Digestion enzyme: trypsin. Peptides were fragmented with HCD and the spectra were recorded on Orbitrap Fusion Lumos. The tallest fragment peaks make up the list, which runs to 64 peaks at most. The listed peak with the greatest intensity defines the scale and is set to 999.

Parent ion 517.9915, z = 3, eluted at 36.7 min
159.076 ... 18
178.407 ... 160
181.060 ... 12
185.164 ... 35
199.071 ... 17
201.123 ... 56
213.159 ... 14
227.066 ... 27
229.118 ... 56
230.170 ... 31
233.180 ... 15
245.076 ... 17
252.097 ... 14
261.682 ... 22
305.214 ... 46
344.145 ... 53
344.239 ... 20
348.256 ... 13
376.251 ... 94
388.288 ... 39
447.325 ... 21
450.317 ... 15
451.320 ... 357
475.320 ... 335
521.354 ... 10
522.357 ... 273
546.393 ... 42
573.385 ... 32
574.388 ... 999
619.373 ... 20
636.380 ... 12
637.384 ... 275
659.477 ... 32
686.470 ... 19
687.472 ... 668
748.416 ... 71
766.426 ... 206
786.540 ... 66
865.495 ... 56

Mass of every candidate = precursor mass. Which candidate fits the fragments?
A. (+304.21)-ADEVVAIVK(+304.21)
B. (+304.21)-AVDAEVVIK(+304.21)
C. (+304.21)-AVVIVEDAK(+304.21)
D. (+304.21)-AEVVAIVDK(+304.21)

Pick C, (+304.21)-AVVIVEDAK(+304.21). Matched b and y ions: 2 for A, 3 for B, 11 for C and 2 for D.

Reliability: near certain
Peak annotations: 451.320 is y1, 522.357 is y2, 261.682 is y2^2, 637.384 is y3, 766.426 is y4, 865.495 is y5, 376.251 is b1, 475.320 is b2, 574.388 is b3, 687.472 is b4, 786.540 is b5, 619.373 is y3-H2O, 748.416 is y4-H2O, 348.256 is a1, 447.325 is a2, 546.393 is a3, 659.477 is a4, 185.164 is internal-VI-CO, 201.123 is internal-VE-CO, 213.159 is internal-VI, 227.066 is internal-ED-H2O, 229.118 is internal-VE, 245.076 is internal-ED, 344.145 is internal-VED, 305.214 is whole tag